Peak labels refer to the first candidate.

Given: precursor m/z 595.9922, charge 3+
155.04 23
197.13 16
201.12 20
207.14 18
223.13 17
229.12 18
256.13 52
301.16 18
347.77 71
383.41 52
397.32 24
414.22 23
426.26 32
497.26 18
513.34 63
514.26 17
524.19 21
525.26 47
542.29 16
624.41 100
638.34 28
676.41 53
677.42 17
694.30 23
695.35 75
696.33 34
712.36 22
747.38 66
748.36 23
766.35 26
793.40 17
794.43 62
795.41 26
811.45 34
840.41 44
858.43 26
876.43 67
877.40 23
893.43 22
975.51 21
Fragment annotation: 155.04 y1 | 256.13 y2 | 426.26 y4 | 513.34 y5 | 676.41 y6 | 747.38 y7 | 876.43 y8 | 975.51 y9 | 542.29 b4 | 712.36 b6 | 811.45 b7 | 766.35 b14^2 | 858.43 y8-H2O | 524.19 b4-H2O | 525.26 b4-NH3 | 638.34 b5-NH3 | 694.30 b6-H2O | 695.35 b6-NH3 | 793.40 b7-H2O | 794.43 b7-NH3 | 893.43 b8-NH3 | 677.42 y6 iso1 | 696.33 b6-NH3 iso1 | 748.36 y7 iso1 | 795.41 b7-NH3 iso1 | 877.40 y8 iso1
Top candidate: QLYHLGVVEAYSGLTK[Label:13C(6)15N(2)]
Posterior probability: 99%
Mods: a heavy SILAC label on K16
Formula: C76[13C]6H128N18[15N]2O24
Calculated monoisotopic mass: 1784.9552 Da
Source protein: ATP-dependent RNA helicase A (DHX9, Q08211)
Organism: Homo sapiens

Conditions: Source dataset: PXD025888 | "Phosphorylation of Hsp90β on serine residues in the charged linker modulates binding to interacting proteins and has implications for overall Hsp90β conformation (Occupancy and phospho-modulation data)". Taxonomy: Homo sapiens. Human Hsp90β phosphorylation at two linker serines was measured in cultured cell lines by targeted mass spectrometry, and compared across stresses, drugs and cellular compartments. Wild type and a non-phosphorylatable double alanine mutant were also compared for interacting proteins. Instrument | Orbitrap Fusion. Low-resolution MS/MS; allow 0.5 m/z on fragment masses.